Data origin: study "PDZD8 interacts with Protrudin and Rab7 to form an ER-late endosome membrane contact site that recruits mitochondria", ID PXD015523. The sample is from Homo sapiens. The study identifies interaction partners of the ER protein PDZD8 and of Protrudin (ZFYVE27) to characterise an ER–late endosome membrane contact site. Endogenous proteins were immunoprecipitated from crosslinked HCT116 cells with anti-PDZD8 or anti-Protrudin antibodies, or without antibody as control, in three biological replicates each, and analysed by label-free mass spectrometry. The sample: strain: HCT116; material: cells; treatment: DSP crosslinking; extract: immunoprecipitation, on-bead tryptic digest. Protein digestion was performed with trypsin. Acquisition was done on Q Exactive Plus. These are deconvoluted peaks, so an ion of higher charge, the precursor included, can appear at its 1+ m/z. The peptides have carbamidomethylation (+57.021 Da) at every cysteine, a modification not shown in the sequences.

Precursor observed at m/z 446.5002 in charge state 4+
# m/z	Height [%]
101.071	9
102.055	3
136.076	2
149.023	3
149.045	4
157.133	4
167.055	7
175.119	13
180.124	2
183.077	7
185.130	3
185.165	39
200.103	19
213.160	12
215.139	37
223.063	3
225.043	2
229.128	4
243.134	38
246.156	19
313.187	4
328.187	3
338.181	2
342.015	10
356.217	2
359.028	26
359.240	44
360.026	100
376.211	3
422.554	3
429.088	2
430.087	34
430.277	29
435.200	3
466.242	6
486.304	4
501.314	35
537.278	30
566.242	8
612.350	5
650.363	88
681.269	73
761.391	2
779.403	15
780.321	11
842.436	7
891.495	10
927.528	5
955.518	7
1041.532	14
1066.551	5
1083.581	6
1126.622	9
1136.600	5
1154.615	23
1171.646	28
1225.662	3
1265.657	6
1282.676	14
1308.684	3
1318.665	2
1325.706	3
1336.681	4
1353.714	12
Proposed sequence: AQLGRKEEELQAALAR - high
Formula: C75H131N25O25; Theoretical neutral mass: 1781.9748 Da; Cleavages seen: 9 of 15; Source protein: Myosin-14 (MYH14, Q7Z406); Precursor neutral mass: 1781.972 Da; Stretches of unproven order: A1-Q2, G4-E9
Annotation: immonium Q (101.071), immonium E (102.055), y1 (175.119), y3^2+ (180.124), b2-NH3 (183.077), b2 (200.103), y2-NH3 (229.128), y2 (246.156), b3 (313.187), y3 (359.240), y4 (430.277), y5 (501.314), y6-NH3 (612.350), b9 (1041.532), a10 (1126.622), b10-H2O (1136.600), b10 (1154.615), b11-NH3 (1265.657), b11 (1282.676), b12-NH3 (1336.681), b12 (1353.714)